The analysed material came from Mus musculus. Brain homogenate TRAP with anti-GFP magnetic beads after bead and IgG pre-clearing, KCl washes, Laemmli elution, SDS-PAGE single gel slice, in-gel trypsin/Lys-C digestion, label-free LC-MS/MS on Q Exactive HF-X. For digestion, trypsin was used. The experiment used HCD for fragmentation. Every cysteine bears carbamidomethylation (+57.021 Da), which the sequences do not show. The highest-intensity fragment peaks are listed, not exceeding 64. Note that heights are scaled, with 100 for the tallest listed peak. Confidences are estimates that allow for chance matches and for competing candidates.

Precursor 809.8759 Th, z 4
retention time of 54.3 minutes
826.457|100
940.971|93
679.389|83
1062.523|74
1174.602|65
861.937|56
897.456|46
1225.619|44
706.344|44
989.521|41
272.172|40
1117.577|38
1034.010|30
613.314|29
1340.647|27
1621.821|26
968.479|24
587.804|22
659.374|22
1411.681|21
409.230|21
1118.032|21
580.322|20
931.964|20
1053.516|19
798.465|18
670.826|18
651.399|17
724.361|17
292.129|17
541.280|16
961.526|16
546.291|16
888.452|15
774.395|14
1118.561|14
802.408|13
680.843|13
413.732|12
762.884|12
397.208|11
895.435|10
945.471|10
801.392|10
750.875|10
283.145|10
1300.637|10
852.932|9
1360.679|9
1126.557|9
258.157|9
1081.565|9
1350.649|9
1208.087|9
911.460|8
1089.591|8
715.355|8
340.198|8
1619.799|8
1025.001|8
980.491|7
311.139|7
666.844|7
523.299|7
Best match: CPTDELSLSNCAVVNEKDFQSGQHVM(ox)VR - 60%
Observed mass: 3235.474 Da
Assignments:
826.457|100 = n/a
940.971|93 = n/a
679.389|83 = n/a
1062.523|74 = n/a
1174.602|65 = n/a
861.937|56 = n/a
897.456|46 = n/a
1225.619|44 = n/a
706.344|44 = n/a
989.521|41 = n/a
272.172|40 = n/a
1117.577|38 = n/a
1034.010|30 = n/a
613.314|29 = n/a
1340.647|27 = n/a
1621.821|26 = n/a
968.479|24 = n/a
587.804|22 = n/a
659.374|22 = n/a
1411.681|21 = n/a
409.230|21 = n/a
1118.032|21 = n/a
580.322|20 = n/a
931.964|20 = n/a
1053.516|19 = n/a
798.465|18 = n/a
670.826|18 = n/a
651.399|17 = n/a
724.361|17 = y12^2+
292.129|17 = n/a
541.280|16 = n/a
961.526|16 = n/a
546.291|16 = n/a
888.452|15 = n/a
774.395|14 = n/a
1118.561|14 = n/a
802.408|13 = n/a
680.843|13 = n/a
413.732|12 = n/a
762.884|12 = n/a
397.208|11 = n/a
895.435|10 = y15^2+
945.471|10 = n/a
801.392|10 = n/a
750.875|10 = n/a
283.145|10 = n/a
1300.637|10 = n/a
852.932|9 = n/a
1360.679|9 = n/a
1126.557|9 = n/a
258.157|9 = n/a
1081.565|9 = n/a
1350.649|9 = n/a
1208.087|9 = n/a
911.460|8 = y8-H2O
1089.591|8 = n/a
715.355|8 = y12-H2O^2+
340.198|8 = n/a
1619.799|8 = n/a
1025.001|8 = n/a
980.491|7 = y17^2+
311.139|7 = n/a
666.844|7 = n/a
523.299|7 = n/a